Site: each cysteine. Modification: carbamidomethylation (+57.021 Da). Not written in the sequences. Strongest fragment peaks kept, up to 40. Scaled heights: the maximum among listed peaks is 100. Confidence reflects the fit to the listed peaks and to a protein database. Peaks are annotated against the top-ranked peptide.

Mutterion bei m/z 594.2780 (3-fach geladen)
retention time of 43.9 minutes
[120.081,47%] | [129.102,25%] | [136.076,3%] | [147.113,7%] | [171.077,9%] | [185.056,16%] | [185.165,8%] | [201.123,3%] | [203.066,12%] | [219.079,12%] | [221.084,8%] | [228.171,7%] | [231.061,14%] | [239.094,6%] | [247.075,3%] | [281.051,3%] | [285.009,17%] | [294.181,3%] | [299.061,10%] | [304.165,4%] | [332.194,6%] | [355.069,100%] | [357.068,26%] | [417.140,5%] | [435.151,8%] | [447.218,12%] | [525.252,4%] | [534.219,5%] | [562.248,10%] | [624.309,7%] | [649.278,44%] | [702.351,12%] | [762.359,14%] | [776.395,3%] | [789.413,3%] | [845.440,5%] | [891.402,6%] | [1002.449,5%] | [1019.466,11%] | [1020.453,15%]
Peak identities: 147.113 = y1+ +K; 332.194 = y3+ +NA; 447.218 = y4+ +D; 562.248 = y5+ +D; 649.278 = y6+ +S; 762.359 = y7+ +I; 891.402 = y8+ +E; 1020.453 = y9+ +E; 624.309 = y11++ +VK; 702.351 = y13++ +GV; 231.061 = b2+ +DD; 435.151 = b4+ +FG; 534.219 = b5+ +V; 1019.466 = b9+; 129.102 = y1-H2O+; 201.123 = y2-NH3+; 417.140 = b4-H2O+; 1002.449 = b9-NH3+; 203.066 = a2+; 228.171 = internal VK; 304.165 = internal FGV; 120.081 = imm F
Peptide: DDFGVVKEEISDDNAK
Confidence in the match: confident
Runners-up: none close
Monoisotopic mass: 1779.8163 Da | Error: -2.3 ppm | Backbone bonds with an ion: 12 of 15 | From protein: Segment polarity protein dishevelled homolog DVL-3 (DVL3, Q92997) | Location: 51-66 | Species: Homo sapiens | Residues whose order the peaks leave open: V6-K7, N14-A15

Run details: The sample material stems from Homo sapiens. The data were collected using HCD fragmentation.